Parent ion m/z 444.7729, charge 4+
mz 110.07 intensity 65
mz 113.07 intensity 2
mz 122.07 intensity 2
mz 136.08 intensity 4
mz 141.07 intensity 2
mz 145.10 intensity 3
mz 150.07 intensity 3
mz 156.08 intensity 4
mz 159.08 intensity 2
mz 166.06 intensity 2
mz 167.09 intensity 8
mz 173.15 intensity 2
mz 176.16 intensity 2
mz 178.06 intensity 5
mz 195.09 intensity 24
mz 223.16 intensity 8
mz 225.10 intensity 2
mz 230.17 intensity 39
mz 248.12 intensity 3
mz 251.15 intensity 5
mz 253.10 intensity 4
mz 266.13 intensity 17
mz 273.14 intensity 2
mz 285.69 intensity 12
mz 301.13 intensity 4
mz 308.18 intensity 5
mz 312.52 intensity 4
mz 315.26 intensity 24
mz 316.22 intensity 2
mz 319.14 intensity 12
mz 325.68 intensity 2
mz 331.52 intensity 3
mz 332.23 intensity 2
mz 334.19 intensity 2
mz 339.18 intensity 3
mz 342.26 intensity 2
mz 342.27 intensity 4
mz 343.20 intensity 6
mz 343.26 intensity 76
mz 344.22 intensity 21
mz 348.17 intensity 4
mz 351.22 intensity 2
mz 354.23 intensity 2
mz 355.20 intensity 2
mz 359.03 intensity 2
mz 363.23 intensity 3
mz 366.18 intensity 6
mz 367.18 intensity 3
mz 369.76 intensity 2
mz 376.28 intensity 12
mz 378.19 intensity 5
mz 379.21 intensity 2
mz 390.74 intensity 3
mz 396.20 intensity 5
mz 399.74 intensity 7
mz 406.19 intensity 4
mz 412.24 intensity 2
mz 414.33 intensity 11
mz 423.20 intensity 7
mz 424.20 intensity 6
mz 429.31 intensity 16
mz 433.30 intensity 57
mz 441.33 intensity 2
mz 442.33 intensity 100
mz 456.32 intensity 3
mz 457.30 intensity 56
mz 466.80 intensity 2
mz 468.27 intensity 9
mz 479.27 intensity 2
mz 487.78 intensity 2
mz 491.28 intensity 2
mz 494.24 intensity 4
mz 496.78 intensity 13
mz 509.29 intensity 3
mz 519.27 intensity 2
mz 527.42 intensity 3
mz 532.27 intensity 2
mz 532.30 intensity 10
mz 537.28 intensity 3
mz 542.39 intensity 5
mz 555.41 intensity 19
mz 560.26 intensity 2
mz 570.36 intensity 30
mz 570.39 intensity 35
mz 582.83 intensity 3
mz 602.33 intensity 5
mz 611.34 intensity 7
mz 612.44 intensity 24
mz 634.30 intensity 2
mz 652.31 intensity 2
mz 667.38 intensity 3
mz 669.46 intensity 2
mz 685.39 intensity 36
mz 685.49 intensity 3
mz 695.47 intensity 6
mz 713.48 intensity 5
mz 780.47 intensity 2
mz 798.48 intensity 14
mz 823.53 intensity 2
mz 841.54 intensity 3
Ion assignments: y1+ at 376.28 | y2+ at 433.30 | y3+ at 570.36 | y3++ at 285.69 | y4+ at 685.39 | y4++ at 343.20 | y5+ at 798.48 | y5++ at 399.74 | y6++ at 468.27 | y6+++ at 312.52 | y7++ at 496.78 | y7+++ at 331.52 | y8++ at 532.30 | y8+++ at 355.20 | y9++ at 582.83 | y10++ at 611.34 | b1+ at 343.26 | b2+ at 442.33 | b3+ at 555.41 | b4+ at 612.44 | b5+ at 713.48 | b7+ at 841.54 | y4-H2O+ at 667.38 | y4-H2O++ at 334.19 | y5-H2O+ at 780.47 | y5-H2O++ at 390.74 | y7-H2O++ at 487.78 | y10-H2O++ at 602.33 | b5-H2O+ at 695.47 | b7-H2O+ at 823.53 | a1+ at 315.26 | a2+ at 414.33 | a3+ at 527.42 | a5+ at 685.49 | internal GT-H2O at 141.07 | internal GT at 159.08 | internal GH-CO at 167.09 | internal GH at 195.09 | internal HI-CO at 223.16 | internal DH-CO at 225.10 | internal HI at 251.15 | internal DH at 253.10 | internal AGH at 266.13 | internal GHI at 308.18 | internal HID at 366.18 | internal TAGH at 367.18 | internal AGHI at 379.21 | internal GHID at 423.20 | imm. H at 110.07 | intact tag at 230.17
Peptide candidates:
* (+229.16)-IVLGTAGHIDHGK(+229.16) | 0.99
PTMs: a TMT 6/10/11-plex tag on the N-terminus and a TMT 6/10/11-plex tag on K13; Elemental formula: C74[13C]8H136N20[15N]2O21; Precursor mass error: +9.3 ppm; Share of listed intensity explained: 73%; Bond coverage: 12 of 12; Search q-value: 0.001; Protein: Selenocysteine-specific elongation factor (Dhaf_4266, B8FUK1); Species: Desulfitobacterium hafniense; Neutral mass: 1775.062 Da

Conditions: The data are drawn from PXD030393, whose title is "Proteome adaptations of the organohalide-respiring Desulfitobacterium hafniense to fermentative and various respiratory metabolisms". The origin of the sample is Desulfitobacterium hafniense DCB-2. Experimental condition: strain: DCB-2; material: cells; extract: OFF-Gel peptide fraction; fraction: 10. The proteins were cleaved with trypsin. Spectra were acquired by HCD fragmentation; the instrument was Orbitrap Fusion Lumos.